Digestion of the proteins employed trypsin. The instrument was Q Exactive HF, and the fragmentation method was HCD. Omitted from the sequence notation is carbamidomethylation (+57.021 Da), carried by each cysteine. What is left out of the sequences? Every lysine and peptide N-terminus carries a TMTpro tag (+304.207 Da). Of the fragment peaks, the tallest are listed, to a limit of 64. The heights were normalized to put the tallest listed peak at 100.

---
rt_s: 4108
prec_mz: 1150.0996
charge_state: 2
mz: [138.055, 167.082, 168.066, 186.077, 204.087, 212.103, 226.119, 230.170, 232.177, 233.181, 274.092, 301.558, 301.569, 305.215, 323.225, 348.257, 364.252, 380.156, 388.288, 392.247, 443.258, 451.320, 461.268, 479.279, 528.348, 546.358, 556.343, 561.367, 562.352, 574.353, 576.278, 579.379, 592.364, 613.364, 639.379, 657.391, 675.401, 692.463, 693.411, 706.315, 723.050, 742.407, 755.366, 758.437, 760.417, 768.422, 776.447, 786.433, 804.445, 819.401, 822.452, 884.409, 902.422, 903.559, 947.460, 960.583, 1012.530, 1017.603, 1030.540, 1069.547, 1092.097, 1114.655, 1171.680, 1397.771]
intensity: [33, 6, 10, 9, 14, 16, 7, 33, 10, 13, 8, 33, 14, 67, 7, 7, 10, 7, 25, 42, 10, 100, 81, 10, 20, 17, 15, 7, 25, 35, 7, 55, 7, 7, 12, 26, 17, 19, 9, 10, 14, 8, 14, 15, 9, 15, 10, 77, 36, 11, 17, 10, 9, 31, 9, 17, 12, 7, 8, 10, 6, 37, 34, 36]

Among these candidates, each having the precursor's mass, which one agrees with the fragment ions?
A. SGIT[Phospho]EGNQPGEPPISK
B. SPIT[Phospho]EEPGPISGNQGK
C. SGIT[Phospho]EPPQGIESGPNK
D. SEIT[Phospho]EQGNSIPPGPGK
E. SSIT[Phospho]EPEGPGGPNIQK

SSIT[Phospho]EPEGPGGPNIQK, option E. The number of matched b and y ions is 3 for A, 2 for B, 3 for C, 2 for D and 13 for E.

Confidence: 95%
Annotated peaks:
mz,ion
451.32,y1
579.38,y2
692.46,y3
903.56,y5
960.58,y6
1017.60,y7
1114.66,y8
1171.68,y9
1397.77,y11
392.25,b1
479.28,b2
592.36,b3
902.42,b5
561.37,y2-H2O
562.35,y2-NH3
461.27,b2-H2O
574.35,b3-H2O
675.40,b4-H3PO4
755.37,b4-H2O
804.45,b5-H3PO4
884.41,b5-H2O
1030.54,b7-H3PO4
364.25,a1
212.10,int(PN)
305.22,intact tag